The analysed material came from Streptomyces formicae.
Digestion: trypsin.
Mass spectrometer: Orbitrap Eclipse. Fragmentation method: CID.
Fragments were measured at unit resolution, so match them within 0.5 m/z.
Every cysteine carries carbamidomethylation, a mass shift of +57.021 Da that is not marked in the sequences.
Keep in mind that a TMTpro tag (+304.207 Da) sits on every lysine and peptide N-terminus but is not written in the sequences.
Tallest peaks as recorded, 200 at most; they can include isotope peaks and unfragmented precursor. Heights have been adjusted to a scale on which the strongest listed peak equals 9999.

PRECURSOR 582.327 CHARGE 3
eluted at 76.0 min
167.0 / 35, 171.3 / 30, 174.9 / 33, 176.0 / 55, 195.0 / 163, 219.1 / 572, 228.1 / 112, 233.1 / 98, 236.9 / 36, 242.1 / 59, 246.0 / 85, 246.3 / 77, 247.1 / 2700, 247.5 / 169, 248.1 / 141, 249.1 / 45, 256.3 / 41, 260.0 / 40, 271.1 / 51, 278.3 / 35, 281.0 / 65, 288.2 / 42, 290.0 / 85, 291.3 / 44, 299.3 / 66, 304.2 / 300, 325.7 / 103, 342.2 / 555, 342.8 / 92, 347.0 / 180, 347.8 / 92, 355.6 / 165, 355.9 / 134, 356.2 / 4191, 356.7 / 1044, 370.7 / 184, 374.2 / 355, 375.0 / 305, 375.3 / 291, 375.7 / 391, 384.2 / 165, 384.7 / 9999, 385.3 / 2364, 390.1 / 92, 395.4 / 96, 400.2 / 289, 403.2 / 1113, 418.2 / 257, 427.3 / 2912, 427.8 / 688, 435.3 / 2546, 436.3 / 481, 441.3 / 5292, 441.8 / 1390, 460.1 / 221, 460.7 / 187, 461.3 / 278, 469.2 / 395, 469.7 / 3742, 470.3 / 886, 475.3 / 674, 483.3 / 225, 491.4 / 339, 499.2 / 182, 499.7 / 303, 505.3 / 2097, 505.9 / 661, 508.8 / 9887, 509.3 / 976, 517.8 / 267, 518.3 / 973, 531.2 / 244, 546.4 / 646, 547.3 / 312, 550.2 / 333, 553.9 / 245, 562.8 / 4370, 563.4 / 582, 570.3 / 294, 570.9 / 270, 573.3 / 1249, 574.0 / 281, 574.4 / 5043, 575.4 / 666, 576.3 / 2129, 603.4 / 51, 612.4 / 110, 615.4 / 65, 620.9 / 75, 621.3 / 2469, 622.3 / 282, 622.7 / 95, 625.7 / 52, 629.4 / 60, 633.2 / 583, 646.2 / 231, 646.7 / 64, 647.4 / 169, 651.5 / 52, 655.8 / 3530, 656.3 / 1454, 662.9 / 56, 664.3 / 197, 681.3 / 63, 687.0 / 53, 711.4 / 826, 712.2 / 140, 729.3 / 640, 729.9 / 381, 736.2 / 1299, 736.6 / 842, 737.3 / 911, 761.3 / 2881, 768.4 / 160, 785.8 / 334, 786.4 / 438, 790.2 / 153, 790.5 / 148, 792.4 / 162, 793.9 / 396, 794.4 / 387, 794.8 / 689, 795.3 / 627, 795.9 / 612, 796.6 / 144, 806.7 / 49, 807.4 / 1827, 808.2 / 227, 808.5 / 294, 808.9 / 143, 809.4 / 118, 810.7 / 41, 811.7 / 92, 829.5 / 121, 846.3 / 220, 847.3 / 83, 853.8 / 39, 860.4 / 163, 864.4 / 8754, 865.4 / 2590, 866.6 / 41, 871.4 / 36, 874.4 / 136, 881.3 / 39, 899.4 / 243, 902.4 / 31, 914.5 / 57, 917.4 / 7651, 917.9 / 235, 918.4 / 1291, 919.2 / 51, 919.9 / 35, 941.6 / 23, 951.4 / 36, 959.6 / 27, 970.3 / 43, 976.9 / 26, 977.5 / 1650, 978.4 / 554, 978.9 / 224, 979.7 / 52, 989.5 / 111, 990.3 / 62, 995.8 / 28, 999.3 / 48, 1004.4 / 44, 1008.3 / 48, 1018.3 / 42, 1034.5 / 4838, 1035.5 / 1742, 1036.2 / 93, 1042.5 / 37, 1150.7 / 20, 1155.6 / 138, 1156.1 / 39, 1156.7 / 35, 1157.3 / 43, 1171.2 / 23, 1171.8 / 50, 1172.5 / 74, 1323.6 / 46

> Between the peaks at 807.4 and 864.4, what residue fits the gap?
Observed 57.0, residue mass 57.0, matched to glycine (G).

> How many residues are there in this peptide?
Peptide length = 14 residues.

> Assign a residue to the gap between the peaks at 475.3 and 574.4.
The interval measures 99.1 and matches valine (V), residue mass 99.1.

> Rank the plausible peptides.
IGVHGLGADADFLR (99%)

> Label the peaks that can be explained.
b4^2 at 356.2, b5^2 at 384.7, y3 at 435.3, y3 M+1 at 436.3, b6^2 at 441.3, b7^2 at 469.7, b2 at 475.3, b8^2 at 505.3, y10-18^2 at 508.8, y10^2 at 517.8, a3 at 546.4, y4 at 550.2, b9^2 at 562.8, b3 at 574.4, b3 M+1 at 575.4, precursor-18^3 at 576.3, y5 at 621.3, y5 M+1 at 622.3, b11^2 at 655.8, b4 at 711.4, b12^2 at 729.3, y6 at 736.2, b13^2 at 785.8, y7 at 807.4, y8 at 864.4, y8 M+1 at 865.4, y9 at 977.5, y9 M+1 at 978.4, y10 at 1034.5, y10 M+1 at 1035.5

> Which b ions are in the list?
b2, b3, b4, b5, b6, b7, b8, b9, b11, b12 and b13.